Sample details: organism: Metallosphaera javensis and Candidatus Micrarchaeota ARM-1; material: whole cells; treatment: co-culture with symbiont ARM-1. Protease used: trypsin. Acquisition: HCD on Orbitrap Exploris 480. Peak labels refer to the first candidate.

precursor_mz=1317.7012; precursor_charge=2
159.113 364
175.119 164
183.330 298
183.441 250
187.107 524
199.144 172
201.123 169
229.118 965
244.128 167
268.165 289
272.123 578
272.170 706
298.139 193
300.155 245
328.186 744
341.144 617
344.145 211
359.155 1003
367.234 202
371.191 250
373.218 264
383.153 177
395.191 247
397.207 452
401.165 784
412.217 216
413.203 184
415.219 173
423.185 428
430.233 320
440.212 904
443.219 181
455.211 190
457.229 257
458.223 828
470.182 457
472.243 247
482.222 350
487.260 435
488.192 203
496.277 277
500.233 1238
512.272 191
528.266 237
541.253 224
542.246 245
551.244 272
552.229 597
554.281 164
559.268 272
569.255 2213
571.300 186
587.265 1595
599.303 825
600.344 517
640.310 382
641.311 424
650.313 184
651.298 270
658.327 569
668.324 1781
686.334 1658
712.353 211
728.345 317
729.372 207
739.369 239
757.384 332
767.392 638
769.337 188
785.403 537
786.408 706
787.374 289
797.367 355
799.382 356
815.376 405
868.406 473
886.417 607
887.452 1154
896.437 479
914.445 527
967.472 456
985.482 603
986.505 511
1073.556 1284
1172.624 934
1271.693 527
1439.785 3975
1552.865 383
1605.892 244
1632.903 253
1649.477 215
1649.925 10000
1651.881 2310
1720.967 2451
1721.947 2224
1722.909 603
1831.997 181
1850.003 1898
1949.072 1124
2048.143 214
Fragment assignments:
- 175.12: y1 +R
- 272.17: y2 +P
- 373.22: y3 +T
- 487.26: y4 +N
- 600.34: y5 +I
- 786.41: y7 +GE
- 887.45: y8 +T
- 1073.56: y10 +SV
- 1172.62: y11 +V
- 1271.69: y12 +V
- 1439.79: y14 +PA
- 1552.87: y15 +L
- 1649.93: y16 +P
- 1720.97: y17 +A
- 1850.00: y18 +E
- 1949.07: y19 +V
- 2048.14: y20 +V
- 187.11: b2 +SV
- 244.13: b3 +G
- 359.16: b4 +D
- 458.22: b5 +V
- 587.27: b6 +E
- 686.33: b7 +V
- 785.40: b8 +V
- 914.45: b9 +E
- 985.48: b10 +A
- 1632.90: y16-NH3
- 1832.00: y18-H2O
- 341.14: b4-H2O
- 440.21: b5-H2O
- 569.26: b6-H2O
- 668.32: b7-H2O
- 767.39: b8-H2O
- 896.44: b9-H2O
- 967.47: b10-H2O
- 159.11: a2
- 559.27: a6
- 199.14: VV internal
- 201.12: VT internal
- 229.12: VE internal
- 268.17: PAV internal
- 272.12: VGD internal
- 298.14: EAP internal
- 300.16: VEA internal
- 328.19: VEV internal
- 344.15: DVE internal
- 367.23: PAVV internal
- 371.19: VGDV internal
- 397.21: VEAP internal
- 401.17: GDVE internal
- 457.23: EVVE internal
Best candidate: SVGDVEVVEAPLPAVVSVTGEINTPR
How sure: confident
Chemical formula: C115H192N30O40 | Calculated mass: 2633.3912 Da | Error: -1.3 ppm | Bond coverage: 21 of 25